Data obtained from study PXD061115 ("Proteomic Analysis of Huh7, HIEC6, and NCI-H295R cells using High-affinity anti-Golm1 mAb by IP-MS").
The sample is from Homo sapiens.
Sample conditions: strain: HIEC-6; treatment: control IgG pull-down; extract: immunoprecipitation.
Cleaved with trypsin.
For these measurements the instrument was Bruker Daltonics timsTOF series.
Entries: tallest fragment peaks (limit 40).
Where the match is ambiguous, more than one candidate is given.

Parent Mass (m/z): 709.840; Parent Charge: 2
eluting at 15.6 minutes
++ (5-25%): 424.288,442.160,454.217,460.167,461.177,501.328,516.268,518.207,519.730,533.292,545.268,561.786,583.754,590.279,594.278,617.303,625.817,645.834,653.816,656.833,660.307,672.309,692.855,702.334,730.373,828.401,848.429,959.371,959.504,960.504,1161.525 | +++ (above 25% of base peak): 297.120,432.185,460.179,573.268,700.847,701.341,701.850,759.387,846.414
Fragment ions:
y(4) 533.292
y(6) +PE 759.387
y(7) +S 846.414
y(8) +L 959.504
y(9)++ +Y 561.786
y(10)++ +Q 625.817
b(3) +[-17.0265]-QGQ 297.120
b(4) +Y 460.179
b(5) +L 573.268
y(4)-NH3 516.268
y(7)-H2O 828.401
y(10)-NH3++ 617.303
a(4) 432.185
a(5) 545.268
Peptide matches: {"[-17.0265]-QGQYLSPEEKEK": "high, 99%"}
Modifications: cyclisation to pyroglutamate on the N-terminus; Species: Homo sapiens; Neutral mass: 1417.665 Da